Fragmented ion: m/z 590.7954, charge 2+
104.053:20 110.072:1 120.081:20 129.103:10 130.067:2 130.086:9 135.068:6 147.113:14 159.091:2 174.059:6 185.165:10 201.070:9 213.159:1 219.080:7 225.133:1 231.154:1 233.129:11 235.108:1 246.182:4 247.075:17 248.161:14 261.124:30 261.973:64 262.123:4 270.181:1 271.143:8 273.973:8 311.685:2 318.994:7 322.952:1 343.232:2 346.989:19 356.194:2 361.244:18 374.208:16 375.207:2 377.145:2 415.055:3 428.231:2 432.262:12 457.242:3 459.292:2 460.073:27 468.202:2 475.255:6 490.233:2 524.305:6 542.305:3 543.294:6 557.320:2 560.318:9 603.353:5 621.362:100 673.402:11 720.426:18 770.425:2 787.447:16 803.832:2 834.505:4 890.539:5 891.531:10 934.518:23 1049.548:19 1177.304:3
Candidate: MDFNLQWVK (very strong)
Formula: C55H81N13O14S; Monoisotopic mass: 1179.5747 Da; Precursor mass error: +1.3 ppm; Bond coverage: 8 of 8; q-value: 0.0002; Protein match: LP03867p (Dmel\CG3517, Q9VDW9); Organism: Drosophila melanogaster; Order taken from the database: none
Marked peaks: y7+ = 934.518 | F immonium = 120.081 | M immonium = 104.053 | y8+ = 1049.548 | b2+ = 247.075 | y6+ = 787.447 | y1+ = 147.113 | y3+ = 432.262 | y5+ = 673.402 | y1-H2O+ = 129.103 | y1-NH3+ = 130.086 | y4+ = 560.318 | a2+ = 219.080 | y4-NH3+ = 543.294 | y2+ = 246.182 | int(DFN) = 377.145 | int(DFNL) = 490.233 | y6-NH3+ = 770.425 | int(NLQ) = 356.194 | W immonium = 159.091 | int(LQW) = 428.231

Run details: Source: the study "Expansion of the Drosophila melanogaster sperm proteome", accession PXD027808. The sample was taken from Drosophila melanogaster. Sample conditions: strain: w1118; material: sperm from seminal vesicles; time: 7 days old; medium: cornmeal medium. The protein sample was treated with trypsin for digestion. Spectrometer: Q Exactive.